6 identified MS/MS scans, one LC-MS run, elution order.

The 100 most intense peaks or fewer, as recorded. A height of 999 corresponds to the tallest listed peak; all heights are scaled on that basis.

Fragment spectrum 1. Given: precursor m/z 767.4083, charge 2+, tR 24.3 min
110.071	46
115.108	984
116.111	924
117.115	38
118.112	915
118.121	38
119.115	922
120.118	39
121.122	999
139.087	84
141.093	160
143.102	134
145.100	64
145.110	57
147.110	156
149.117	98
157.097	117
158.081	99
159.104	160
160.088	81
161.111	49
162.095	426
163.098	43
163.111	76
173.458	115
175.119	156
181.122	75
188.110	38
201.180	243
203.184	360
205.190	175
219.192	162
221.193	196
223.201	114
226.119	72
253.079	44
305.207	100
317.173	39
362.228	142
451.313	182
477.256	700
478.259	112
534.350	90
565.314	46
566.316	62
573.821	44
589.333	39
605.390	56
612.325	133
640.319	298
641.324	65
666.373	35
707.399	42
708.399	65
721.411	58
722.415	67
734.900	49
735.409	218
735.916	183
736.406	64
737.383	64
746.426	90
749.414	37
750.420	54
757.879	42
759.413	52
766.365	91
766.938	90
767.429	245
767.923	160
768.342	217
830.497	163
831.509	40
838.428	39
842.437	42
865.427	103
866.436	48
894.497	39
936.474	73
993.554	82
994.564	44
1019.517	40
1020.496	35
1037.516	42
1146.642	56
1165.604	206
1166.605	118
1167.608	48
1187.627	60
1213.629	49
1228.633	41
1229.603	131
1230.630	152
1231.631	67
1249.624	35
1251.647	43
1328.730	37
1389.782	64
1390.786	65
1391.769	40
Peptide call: [iTRAQ8plex]-GDYPQAM[Oxidation]K[iTRAQ8plex]
ID confidence: 0.99
Modifications: an iTRAQ 8-plex tag on the N-terminus, oxidation on M7 and an iTRAQ 8-plex tag on K8
Precursor error: -6.4 ppm
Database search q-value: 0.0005
Order not shown by the fragments: none
Fragment matches:
- 451.31: y1
- 894.50: y5
- 362.23: b1
- 477.26: b2
- 640.32: b3
- 737.38: b4
- 865.43: b5
- 936.47: b6
- 534.35: y2-CH4SO
- 605.39: y3-CH4SO
- 830.50: y5-CH4SO
- 993.55: y6-CH4SO
- 612.33: a3
- 735.41: p-CH4SO^2
- 115.11: tag reporter
- 116.11: tag reporter
- 117.12: tag reporter
- 118.11: tag reporter
- 118.12: tag reporter
- 119.12: tag reporter
- 120.12: tag reporter
- 121.12: tag reporter
- 478.26: b2+i
- 641.32: b3+i
- 735.92: p-CH4SO^2+i
- 866.44: b5+i
- 994.56: y6-CH4SO+i

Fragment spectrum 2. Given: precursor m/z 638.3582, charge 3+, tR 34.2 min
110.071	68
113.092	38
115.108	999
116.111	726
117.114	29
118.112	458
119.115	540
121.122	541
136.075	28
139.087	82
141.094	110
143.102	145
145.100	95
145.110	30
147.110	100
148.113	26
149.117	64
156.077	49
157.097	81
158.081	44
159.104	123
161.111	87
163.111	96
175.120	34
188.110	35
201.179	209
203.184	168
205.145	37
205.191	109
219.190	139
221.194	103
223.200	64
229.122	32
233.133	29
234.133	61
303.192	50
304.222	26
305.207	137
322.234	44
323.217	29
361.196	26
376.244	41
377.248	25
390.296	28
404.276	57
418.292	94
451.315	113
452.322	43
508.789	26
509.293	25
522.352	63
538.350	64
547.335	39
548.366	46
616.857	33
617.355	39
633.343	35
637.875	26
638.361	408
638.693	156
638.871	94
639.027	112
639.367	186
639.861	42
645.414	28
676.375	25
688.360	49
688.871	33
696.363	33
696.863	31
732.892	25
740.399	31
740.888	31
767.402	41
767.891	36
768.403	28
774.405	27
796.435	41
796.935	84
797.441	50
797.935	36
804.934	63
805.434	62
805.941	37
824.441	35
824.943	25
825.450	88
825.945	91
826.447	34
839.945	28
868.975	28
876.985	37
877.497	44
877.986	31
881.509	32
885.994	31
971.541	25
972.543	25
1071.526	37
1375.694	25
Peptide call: [iTRAQ8plex]-IEAQNRPFDSK[iTRAQ8plex]
ID confidence: 0.90
Modifications: an iTRAQ 8-plex tag on the N-terminus and an iTRAQ 8-plex tag on K11
Precursor error: -5.2 ppm
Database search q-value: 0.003
Order not shown by the fragments: A3-R6, P7-D9
Fragment matches:
- 451.32: y1
- 538.35: y2
- 418.29: b1
- 547.34: b2
- 508.79: b6^2
- 1375.69: b9
- 688.36: b9^2
- 390.30: a1
- 638.36: p^3
- 115.11: tag reporter
- 116.11: tag reporter
- 117.11: tag reporter
- 118.11: tag reporter
- 119.12: tag reporter
- 121.12: tag reporter
- 452.32: y1+i
- 509.29: b6^2+i
- 638.69: p^3+i
- 639.03: p^3+2i
- 639.37: p^3+3i

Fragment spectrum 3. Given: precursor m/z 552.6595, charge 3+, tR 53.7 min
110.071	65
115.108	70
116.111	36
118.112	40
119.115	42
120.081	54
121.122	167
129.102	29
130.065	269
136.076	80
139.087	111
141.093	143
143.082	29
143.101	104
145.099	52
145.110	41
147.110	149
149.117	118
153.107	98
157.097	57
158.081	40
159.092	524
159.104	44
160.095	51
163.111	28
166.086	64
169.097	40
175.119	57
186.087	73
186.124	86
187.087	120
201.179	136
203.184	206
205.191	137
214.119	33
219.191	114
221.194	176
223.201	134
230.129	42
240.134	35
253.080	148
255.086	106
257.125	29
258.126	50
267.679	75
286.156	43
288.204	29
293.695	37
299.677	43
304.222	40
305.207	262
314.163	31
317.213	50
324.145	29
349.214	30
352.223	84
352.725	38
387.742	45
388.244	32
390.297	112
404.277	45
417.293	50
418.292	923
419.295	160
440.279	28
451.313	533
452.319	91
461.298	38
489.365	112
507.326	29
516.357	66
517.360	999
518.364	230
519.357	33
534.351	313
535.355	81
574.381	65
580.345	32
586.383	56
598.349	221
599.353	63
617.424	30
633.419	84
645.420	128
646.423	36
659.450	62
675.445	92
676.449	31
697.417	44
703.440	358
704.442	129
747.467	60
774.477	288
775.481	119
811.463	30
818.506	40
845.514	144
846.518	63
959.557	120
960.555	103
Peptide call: [iTRAQ8plex]-LVWAANVM[Oxidation]K[iTRAQ8plex]
ID confidence: 0.99
Modifications: an iTRAQ 8-plex tag on the N-terminus, oxidation on M8 and an iTRAQ 8-plex tag on K9
Precursor error: -7.4 ppm
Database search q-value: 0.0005
Order not shown by the fragments: none
Fragment matches:
- 451.31: y1
- 598.35: y2
- 299.68: y2^2
- 697.42: y3
- 349.21: y3^2
- 811.46: y4
- 418.29: b1
- 517.36: b2
- 703.44: b3
- 774.48: b4
- 845.51: b5
- 959.56: b6
- 534.35: y2-CH4SO
- 267.68: y2-CH4SO^2
- 633.42: y3-CH4SO
- 317.21: y3-CH4SO^2
- 390.30: a1
- 489.37: a2
- 675.45: a3
- 186.09: int(AN)
- 186.12: int(NV-CO)
- 214.12: int(NV)
- 159.09: imm. W
- 115.11: tag reporter
- 116.11: tag reporter
- 118.11: tag reporter
- 119.12: tag reporter
- 121.12: tag reporter
- 160.10: imm. W+i
- 419.30: b1+i
- 452.32: y1+i
- 518.36: b2+i
- 535.36: y2-CH4SO+i
- 599.35: y2+i
- 676.45: a3+i
- 704.44: b3+i
- 775.48: b4+i
- 846.52: b5+i
- 960.56: b6+i

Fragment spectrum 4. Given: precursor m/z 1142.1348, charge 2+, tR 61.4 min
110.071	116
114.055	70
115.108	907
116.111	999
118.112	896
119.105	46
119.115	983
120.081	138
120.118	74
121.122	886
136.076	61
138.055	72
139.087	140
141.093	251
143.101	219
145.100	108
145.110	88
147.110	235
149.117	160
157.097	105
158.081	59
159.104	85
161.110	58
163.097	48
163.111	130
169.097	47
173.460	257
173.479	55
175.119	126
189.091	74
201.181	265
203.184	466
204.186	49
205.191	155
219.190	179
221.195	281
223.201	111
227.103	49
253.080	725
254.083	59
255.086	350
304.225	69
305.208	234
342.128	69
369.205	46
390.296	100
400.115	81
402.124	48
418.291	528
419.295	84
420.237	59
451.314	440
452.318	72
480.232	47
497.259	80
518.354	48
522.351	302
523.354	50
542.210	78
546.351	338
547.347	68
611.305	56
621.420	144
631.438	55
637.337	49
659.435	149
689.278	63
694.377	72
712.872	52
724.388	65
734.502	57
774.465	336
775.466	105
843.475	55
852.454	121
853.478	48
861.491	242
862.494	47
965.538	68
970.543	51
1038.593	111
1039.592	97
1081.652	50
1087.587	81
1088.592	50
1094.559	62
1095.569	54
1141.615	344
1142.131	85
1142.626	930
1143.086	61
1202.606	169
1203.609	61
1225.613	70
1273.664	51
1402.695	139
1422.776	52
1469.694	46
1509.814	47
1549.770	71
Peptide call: [iTRAQ8plex]-LQLDSPEDAEFIVAK[iTRAQ8plex]
ID confidence: 0.99
Modifications: an iTRAQ 8-plex tag on the N-terminus and an iTRAQ 8-plex tag on K15
Precursor error: -3.0 ppm
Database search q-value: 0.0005
Order not shown by the fragments: P6-E7
Fragment matches:
- 451.31: y1
- 522.35: y2
- 621.42: y3
- 734.50: y4
- 1081.65: y7
- 1422.78: y10
- 1509.81: y11
- 418.29: b1
- 546.35: b2
- 659.44: b3
- 774.47: b4
- 861.49: b5
- 1087.59: b7
- 1202.61: b8
- 1273.66: b9
- 1402.70: b10
- 1549.77: b11
- 843.48: b5-H2O
- 390.30: a1
- 518.35: a2
- 631.44: a3
- 1142.13: p^2
- 342.13: int(PED)
- 689.28: int(PEDAEF)
- 115.11: tag reporter
- 116.11: tag reporter
- 118.11: tag reporter
- 119.11: tag reporter
- 119.12: tag reporter
- 120.12: tag reporter
- 121.12: tag reporter
- 419.30: b1+i
- 452.32: y1+i
- 523.35: y2+i
- 775.47: b4+i
- 862.49: b5+i
- 1088.59: b7+i
- 1203.61: b8+i

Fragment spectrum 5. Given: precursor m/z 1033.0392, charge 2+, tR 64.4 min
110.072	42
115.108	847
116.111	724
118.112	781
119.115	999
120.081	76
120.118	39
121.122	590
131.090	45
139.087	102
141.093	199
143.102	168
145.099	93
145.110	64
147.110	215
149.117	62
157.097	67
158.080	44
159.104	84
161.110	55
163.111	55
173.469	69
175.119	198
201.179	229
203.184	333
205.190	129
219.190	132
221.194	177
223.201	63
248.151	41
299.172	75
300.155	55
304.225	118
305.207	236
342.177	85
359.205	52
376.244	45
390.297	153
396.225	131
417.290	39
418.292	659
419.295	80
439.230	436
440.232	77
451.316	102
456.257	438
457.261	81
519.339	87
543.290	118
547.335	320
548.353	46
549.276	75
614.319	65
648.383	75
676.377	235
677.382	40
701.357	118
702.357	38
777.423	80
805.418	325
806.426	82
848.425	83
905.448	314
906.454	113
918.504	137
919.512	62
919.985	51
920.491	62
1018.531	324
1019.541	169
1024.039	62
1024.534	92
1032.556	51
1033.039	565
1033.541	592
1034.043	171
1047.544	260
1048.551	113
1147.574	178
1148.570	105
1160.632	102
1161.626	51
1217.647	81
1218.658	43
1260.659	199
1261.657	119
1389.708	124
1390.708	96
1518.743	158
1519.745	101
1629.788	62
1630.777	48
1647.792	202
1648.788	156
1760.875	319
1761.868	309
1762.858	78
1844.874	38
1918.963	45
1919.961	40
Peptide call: [iTRAQ8plex]-LEEELELGFSASPPSR
ID confidence: 0.99
Modifications: an iTRAQ 8-plex tag on the N-terminus
Precursor error: -2.1 ppm
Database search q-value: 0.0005
Order not shown by the fragments: P14-S15
Fragment matches:
- 175.12: y1
- 359.21: y3
- 456.26: y4
- 543.29: y5
- 614.32: y6
- 701.36: y7
- 848.43: y8
- 905.45: y9
- 1018.53: y10
- 1147.57: y11
- 1260.66: y12
- 1389.71: y13
- 1518.74: y14
- 1647.79: y15
- 418.29: b1
- 547.34: b2
- 676.38: b3
- 805.42: b4
- 918.50: b5
- 1047.54: b6
- 1160.63: b7
- 1217.65: b8
- 342.18: y3-NH3
- 439.23: y4-NH3
- 1629.79: y15-H2O
- 390.30: a1
- 519.34: a2
- 648.38: a3
- 777.42: a4
- 1024.04: p-H2O^2
- 1024.53: p-NH3^2
- 1033.04: p^2
- 300.16: int(ELG)
- 115.11: tag reporter
- 116.11: tag reporter
- 118.11: tag reporter
- 119.12: tag reporter
- 120.12: tag reporter
- 121.12: tag reporter
- 419.30: b1+i
- 440.23: y4-NH3+i
- 457.26: y4+i
- 677.38: b3+i
- 702.36: y7+i
- 806.43: b4+i
- 906.45: y9+i
- 919.51: b5+i
- 1019.54: y10+i
- 1033.54: p^2+i
- 1034.04: p^2+2i
- 1048.55: b6+i
- 1148.57: y11+i
- 1161.63: b7+i
- 1218.66: b8+i
- 1261.66: y12+i
- 1390.71: y13+i
- 1519.75: y14+i
- 1648.79: y15+i

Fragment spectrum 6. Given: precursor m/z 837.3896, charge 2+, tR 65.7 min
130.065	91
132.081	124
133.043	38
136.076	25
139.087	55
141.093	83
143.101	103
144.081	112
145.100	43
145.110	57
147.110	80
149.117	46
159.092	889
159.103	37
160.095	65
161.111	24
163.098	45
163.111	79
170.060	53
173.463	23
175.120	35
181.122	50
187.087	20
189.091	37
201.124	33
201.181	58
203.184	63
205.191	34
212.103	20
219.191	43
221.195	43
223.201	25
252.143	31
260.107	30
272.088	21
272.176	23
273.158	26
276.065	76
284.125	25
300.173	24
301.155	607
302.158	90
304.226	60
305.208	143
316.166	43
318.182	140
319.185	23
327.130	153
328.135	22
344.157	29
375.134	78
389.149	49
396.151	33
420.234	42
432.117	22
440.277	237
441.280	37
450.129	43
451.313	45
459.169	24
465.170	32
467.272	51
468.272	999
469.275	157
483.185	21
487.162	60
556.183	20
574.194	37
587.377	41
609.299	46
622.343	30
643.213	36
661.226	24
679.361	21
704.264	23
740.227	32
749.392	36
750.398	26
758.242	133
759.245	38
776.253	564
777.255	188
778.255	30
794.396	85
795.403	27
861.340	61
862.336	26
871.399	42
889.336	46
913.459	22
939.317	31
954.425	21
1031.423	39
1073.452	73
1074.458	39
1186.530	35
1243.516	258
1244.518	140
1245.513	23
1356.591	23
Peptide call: [iTRAQ8plex]-YPGGDC[Carbamidomethyl]SSDIWL
ID confidence: 0.99
Modifications: an iTRAQ 8-plex tag on the N-terminus and carbamidomethylation on C6
Precursor error: -3.8 ppm
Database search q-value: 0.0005
Order not shown by the fragments: P2-G3, S7-D9, W11-L12
Fragment matches:
- 318.18: y2
- 468.27: b1
- 622.34: b3
- 679.36: b4
- 794.40: b5
- 954.43: b6
- 1243.52: b9
- 1356.59: b10
- 440.28: a1
- 212.10: int(PGG)
- 327.13: int(PGGD)
- 450.13: int(DC[Carbamidomethyl]SS)
- 133.04: imm. C(cam)
- 136.08: imm. Y
- 159.09: imm. W
- 305.21: cleaved tag
- 160.10: imm. W+i
- 319.19: y2+i
- 328.14: int(PGGD)+i
- 441.28: a1+i
- 469.28: b1+i
- 795.40: b5+i
- 1244.52: b9+i
- 1245.51: b9+2i

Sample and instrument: Taxon: Sus scrofa domesticus. Recorded for this sample: run type: fraction series; strain: Duroc x Landrace x Large White crossbred; material: longissimus dorsi skeletal muscle; multiplexed diets: control (1.31% lysine), lysine deficiency (0.83% lysine), lysine rescue, pooled reference; fraction: 10. The peptides come from proteins digested with trypsin. Fragmentation was carried out by HCD, with Orbitrap Fusion as the instrument.